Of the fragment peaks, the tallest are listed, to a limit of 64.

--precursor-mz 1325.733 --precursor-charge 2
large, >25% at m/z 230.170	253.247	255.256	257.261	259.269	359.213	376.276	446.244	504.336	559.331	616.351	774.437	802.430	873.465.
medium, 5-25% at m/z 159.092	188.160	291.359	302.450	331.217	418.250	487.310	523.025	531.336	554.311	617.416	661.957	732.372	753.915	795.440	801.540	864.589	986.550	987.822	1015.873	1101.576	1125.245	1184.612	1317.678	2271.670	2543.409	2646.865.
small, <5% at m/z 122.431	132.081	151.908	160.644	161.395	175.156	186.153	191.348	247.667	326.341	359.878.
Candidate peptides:
  [+229.1629]-ESLGWAIDTNFGSLEALIQK[+229.1629], 99%
Elemental formula: C115[13C]8H194N26[15N]2O36
Monoisotopic mass: 2649.4420 Da
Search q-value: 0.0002
Precursor neutral mass: 2649.451 Da
Order taken from the database: T9-E15, A16-L17
Identified fragments:
imm(W) 159.092
intact tag 230.170
a1 331.217
b1 359.213
y1 376.276
a2 418.250
b2 446.244
y2-NH3 487.310
y2 504.336
a3 531.336
b3 559.331
b4 616.351
y3 617.416
a5 774.437
y5 801.540
b5 802.430
b6 873.465
b7 986.550
b8 1101.576
b9-H2O 1184.612

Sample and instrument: The sample originates from Lathyrus oleraceus subsp. oleraceus. The sample: material: seed protein isolate. Digest: trypsin. Acquired on Q Exactive.